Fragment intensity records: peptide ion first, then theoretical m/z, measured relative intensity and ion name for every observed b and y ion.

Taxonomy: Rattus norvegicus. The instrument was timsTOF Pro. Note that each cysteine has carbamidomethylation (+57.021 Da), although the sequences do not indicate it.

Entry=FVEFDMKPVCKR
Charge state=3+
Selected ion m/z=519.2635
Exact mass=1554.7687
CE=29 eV
Product m/z	rel_int	label
459.7542	0.32	y7^2+
517.2677	1.00	y8^2+
590.8019	0.14	y9^2+
638.2820	0.21	b5
655.3232	0.51	y10^2+
659.3657	0.30	y5
704.8574	0.40	y11^2+
787.4607	0.20	y6
1033.5281	0.22	y8

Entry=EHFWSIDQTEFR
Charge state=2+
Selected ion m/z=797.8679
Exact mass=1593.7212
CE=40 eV
Product m/z	rel_int	label
267.1088	1.00	b2
414.1772	0.23	b3
680.3362	0.81	y5
795.3632	0.68	y6
908.4472	0.75	y7
915.3995	0.60	b7
995.4792	0.56	y8
1181.5586	0.66	y9
1273.5483	0.53	b10
1328.6270	0.56	y10

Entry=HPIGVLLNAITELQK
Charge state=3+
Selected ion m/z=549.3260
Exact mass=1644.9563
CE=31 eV
Product m/z	rel_int	label
388.2554	0.36	y3
504.2929	0.93	b5
617.3770	0.93	b6
618.3457	0.90	y5
730.4610	0.85	b7
731.4298	0.50	y6
802.4669	1.00	y7
844.5040	0.85	b8
915.5411	0.83	b9

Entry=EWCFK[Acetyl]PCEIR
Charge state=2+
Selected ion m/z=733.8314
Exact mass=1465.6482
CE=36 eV
Product m/z	rel_int	label
288.2030	0.15	y2
316.1292	0.16	b2
417.2456	0.09	y3
476.1598	0.17	b3
577.2762	0.19	y4
623.2283	0.17	b4
674.3290	1.00	y5
793.3338	0.14	b5
844.4346	0.48	y6
991.5030	0.28	y7
1050.4172	0.05	b7
1151.5336	0.09	y8
1179.4598	0.07	b8

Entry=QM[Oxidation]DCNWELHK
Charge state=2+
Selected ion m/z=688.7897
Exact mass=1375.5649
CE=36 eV
Product m/z	rel_int	label
284.1717	0.50	y2
391.1282	0.70	b3
397.2558	0.18	y3
526.2984	1.00	y4
665.2018	0.48	b5
712.3777	0.71	y5
826.4206	0.26	y6
986.4512	0.21	y7
1101.4781	0.41	y8
1248.5135	0.33	y9

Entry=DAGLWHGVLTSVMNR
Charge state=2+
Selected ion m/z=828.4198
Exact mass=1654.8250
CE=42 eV
Product m/z	rel_int	label
244.0928	1.00	b3
357.1768	0.84	b4
543.2562	0.42	b5
606.3028	0.69	y5
680.3151	0.20	b6
707.3505	0.95	y6
820.4346	0.11	y7
976.5244	0.38	y9
1050.5367	0.33	b10

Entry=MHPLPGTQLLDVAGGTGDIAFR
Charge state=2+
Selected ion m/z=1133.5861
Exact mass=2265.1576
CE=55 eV
Product m/z	rel_int	label
479.2435	0.48	b4
506.3085	0.50	y4
836.4261	1.00	y8
893.4476	0.28	y9
964.4847	0.36	y10
1063.5531	0.09	y11
1203.6190	0.29	b11
1291.6641	0.09	y13

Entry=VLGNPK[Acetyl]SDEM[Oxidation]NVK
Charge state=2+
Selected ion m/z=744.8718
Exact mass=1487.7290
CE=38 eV
Product m/z	rel_int	label
213.1598	0.52	b2
246.1812	0.52	y2
270.1812	0.57	b3
360.2242	0.63	y3
384.2242	0.96	b4
481.2769	0.48	b5
507.2596	0.43	y4
636.3021	0.48	y5
651.3824	1.00	b6
751.3291	0.34	y6
838.3611	0.64	y7
853.4414	0.14	b8
982.4840	0.62	b9
1008.4666	0.17	y8
1105.5194	0.87	y9
1243.5624	0.28	b11
1276.5837	0.08	y11